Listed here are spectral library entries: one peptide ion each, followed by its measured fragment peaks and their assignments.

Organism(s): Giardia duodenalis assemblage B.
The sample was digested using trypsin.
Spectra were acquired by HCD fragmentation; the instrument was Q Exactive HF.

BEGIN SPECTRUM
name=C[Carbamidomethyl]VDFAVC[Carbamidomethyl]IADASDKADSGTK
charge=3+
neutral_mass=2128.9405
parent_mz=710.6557
# Peak m/z	int	annotation
147.113	11	y1+
169.097	8
171.112	5	int AV
175.120	8
183.113	4
185.165	9
187.071	8	int AD
187.090	6
187.144	22
200.139	6	int KA
201.124	6
213.160	5
215.085	13
215.139	10
216.622	10
232.112	100	a2+
235.108	8	int DF-CO
246.127	11	int C[Carbamidomethyl]I-CO
248.161	4	y2+
260.107	27	b2+
263.103	13	int DF
274.121	6	int C[Carbamidomethyl]I
303.111	6
331.141	7
334.140	36	int DFA
375.133	22	b3+
392.216	15	y4+
401.219	5
433.205	10	int VDFA
502.233	5
578.281	5	y6+
583.272	5	y12++
593.237	7	b5+
701.821	5
702.307	8
706.370	7	y7+
719.828	20	y14++
769.363	16	y15++
803.426	5
804.882	10	y16++
805.364	7
816.298	6
821.394	6	y8+
839.409	5
878.411	8	y17++
900.518	11
901.519	25
902.520	30
908.429	12	y9+
932.497	5
935.931	14	y18++
940.462	11
957.573	9
972.551	11
974.527	4
979.488	13
1090.560	5
1094.500	16	y11+
1147.501	5
1165.536	34	y12+
1193.519	6
1205.586	9
1278.618	10	y13+
1438.644	14	y14+
END SPECTRUM
Confidence in the match: very high

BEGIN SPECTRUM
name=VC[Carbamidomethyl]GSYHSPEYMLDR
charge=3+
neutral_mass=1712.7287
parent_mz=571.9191
# Peak m/z	int	annotation
120.081	18
129.102	37
130.087	27
133.043	44	imm. C(cam)
136.076	40	imm. Y
143.117	20
147.113	37
167.081	15
175.119	54	y1+
184.109	22
187.144	19
214.101	22
216.206	17
216.233	15
225.098	29
232.112	29	a2+
236.067	10
242.096	15	b2-H2O+
243.079	19
246.127	10
253.093	66
260.106	30	b2+
260.196	24
301.129	11
302.348	10
305.091	8	int C[Carbamidomethyl]GS
382.137	14
402.127	10
403.110	55
403.230	11	y3+
417.189	11
436.231	12
441.257	14
441.760	33
445.184	15	int GSYH
462.216	9	y7++
490.287	12
514.783	9
523.260	28
532.214	21
534.270	13	y4+
562.751	62
565.258	17	y9-H2O++
574.267	14	y9++
605.216	12
610.294	100
692.243	14
697.332	22	y5+
713.394	11
714.400	18
718.816	15	y12-H2O++
723.379	35
727.826	16	y12++
762.448	24
785.321	24
798.834	19	y13-H2O++
807.835	19	y13++
826.374	10	y6+
883.407	57
891.495	31
923.428	91	y7+
928.436	10
1010.462	60	y8+
1147.525	16	y9+
END SPECTRUM
Confidence in the match: very high

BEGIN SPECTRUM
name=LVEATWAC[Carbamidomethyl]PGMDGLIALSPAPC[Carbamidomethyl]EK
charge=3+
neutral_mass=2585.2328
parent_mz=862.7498
# Peak m/z	int	annotation
185.128	9	int IA
185.165	15	a2+
200.139	6
213.160	16	b2+
215.872	15
228.135	6
229.117	8	int VE
232.112	6
251.103	7
258.092	11	int C[Carbamidomethyl]P
290.080	6	int C[Carbamidomethyl]E
302.324	6
342.205	7	b3+
351.166	11	y6++
387.133	14	int PC[Carbamidomethyl]E
401.149	18	int PGMD
436.187	7	y3+
458.170	17	int APC[Carbamidomethyl]E
514.291	7	b5+
515.228	6	y4-H2O+
517.242	10
521.250	19
526.245	12
533.239	100	y4+
543.261	11
566.775	7
571.254	9	int PGMDGL
575.782	11
604.278	13	y5+
620.319	20
625.315	6
682.355	9	b6-H2O+
684.341	8
694.802	7
701.329	87	y6+
703.293	7
733.404	17
753.390	8	b7-H2O+
755.371	8
771.400	11	b7+
788.359	68	y7+
901.445	35	y8+
913.427	10	b8-H2O+
915.403	6
931.443	15	b8+
949.477	52
972.482	48	y9+
987.579	7
1034.464	9
1048.547	12
1051.481	11
1085.560	22	y10+
1088.639	8
1089.622	6
1133.525	10
1150.549	12
1208.574	13
1232.591	8
1249.617	8
1337.614	14
1370.630	7
1388.592	19	b13+
1501.701	10	b14+
1502.662	6
END SPECTRUM
Confidence in the match: very high

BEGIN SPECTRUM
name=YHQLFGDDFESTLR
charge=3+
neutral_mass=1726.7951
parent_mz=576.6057
# Peak m/z	int	annotation
120.081	100	imm. F
129.102	38
130.087	6
136.076	29	imm. Y
147.112	10
159.076	5
159.091	5
165.102	10
169.096	5
171.112	5
175.119	29	y1+
181.097	6
183.149	17
186.123	5	y3-H2O++
190.053	13
199.180	11
201.123	6
211.144	18
215.139	5	int TL
216.155	5
216.181	15
227.175	7
233.165	5
235.108	7
240.134	6
249.123	5
263.139	9
288.083	5	int GDD
288.203	5	y2+
292.129	5
301.129	20	b2+
302.344	8
308.105	11
324.227	6
386.216	6
389.250	6	y3+
407.201	5
429.188	25	b3+
476.282	49	y4+
519.306	7
542.274	9	b4+
587.314	11	y5-H2O+
605.326	38	y5+
619.323	5
632.356	9
661.340	5
689.337	8	b5+
693.883	11
713.372	7
714.390	5
732.404	8
743.414	6
752.392	13	y6+
772.394	5
826.468	7
827.484	9
845.491	10
860.429	8
861.411	6
867.425	6	y7+
940.556	6
961.494	6
976.425	11	b8+
1041.563	6
END SPECTRUM
Confidence in the match: very high

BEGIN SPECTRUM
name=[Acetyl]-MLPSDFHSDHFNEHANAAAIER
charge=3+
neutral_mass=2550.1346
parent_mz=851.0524
# Peak m/z	int	annotation
175.119	23	y1+
282.107	8	int PSD-H2O
285.135	5	int FH
287.142	17	b2+
300.118	20	int PSD
302.314	6
304.161	6	y2+
340.125	5	int HSD
417.243	4	y3+
419.192	9
447.186	7	int PSDF
476.748	13	y9++
487.190	4	int SDFH
488.279	8	y4+
556.248	6
559.318	10	y5+
584.246	12	int PSDFH
630.357	11	y6+
655.970	12
657.260	5
671.823	5	y12++
694.304	5
711.794	6
723.321	7	y19+++
725.787	6
740.358	23	y13++
743.993	5
744.402	32	y7+
749.668	13
750.001	19
755.673	100	y20+++
761.306	6
768.341	6
786.302	16
787.330	4
787.692	5
793.370	21	y21+++
797.872	5	y14++
815.436	40	y8+
818.337	6
841.388	20	y15++
845.372	4	precursor-NH3+++
909.914	27	y16++
923.362	5
952.497	22	y9+
953.486	4
974.434	5	y17-H2O++
983.449	17	y17++
1040.964	7	y18++
1070.419	4
1075.957	6	y19-NH3++
1081.527	10	y10+
1084.477	20	y19++
1124.006	14	y20-H2O++
1133.008	87	y20++
1184.469	5
1190.032	5
1195.579	14	y11+
1196.560	5
1313.507	8
1342.659	9	y12+
1343.636	5
1479.698	15	y13+
1681.742	5	y15+
END SPECTRUM
Confidence in the match: very high